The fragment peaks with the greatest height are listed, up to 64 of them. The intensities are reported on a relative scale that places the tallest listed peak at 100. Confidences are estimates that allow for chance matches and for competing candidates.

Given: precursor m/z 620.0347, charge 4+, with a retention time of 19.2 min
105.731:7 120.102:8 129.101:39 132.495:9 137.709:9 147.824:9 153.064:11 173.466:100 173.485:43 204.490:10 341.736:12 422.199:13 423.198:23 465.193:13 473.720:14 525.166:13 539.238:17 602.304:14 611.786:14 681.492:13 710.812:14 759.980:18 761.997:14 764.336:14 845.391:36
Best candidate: KEDTKPEDESDEKTPAENGETK
Conf.: 60%
Not ruled out: nothing close
Fragment assignments:
105.731 7 ?
120.102 8 ?
129.101 39 y_1-H2O+
132.495 9 ?
137.709 9 ?
147.824 9 ?
153.064 11 ?
173.466 100 ?
173.485 43 ?
204.490 10 ?
341.736 12 ?
422.199 13 ?
423.198 23 y_8++
465.193 13 ?
473.720 14 y_9++
525.166 13 ?
539.238 17 ?
602.304 14 b_5+
611.786 14 ?
681.492 13 ?
710.812 14 ?
759.980 18 ?
761.997 14 ?
764.336 14 ?
845.391 36 y_8+

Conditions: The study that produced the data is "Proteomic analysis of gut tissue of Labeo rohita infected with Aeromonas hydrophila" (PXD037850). The biological source of the sample is Labeo rohita. Recorded for this sample: material: intestine tissue; treatment: vehicle (PBS injection); time: 48 hours post infection. Protein digestion was performed with trypsin. Instrument: Orbitrap Fusion; fragmentation: HCD.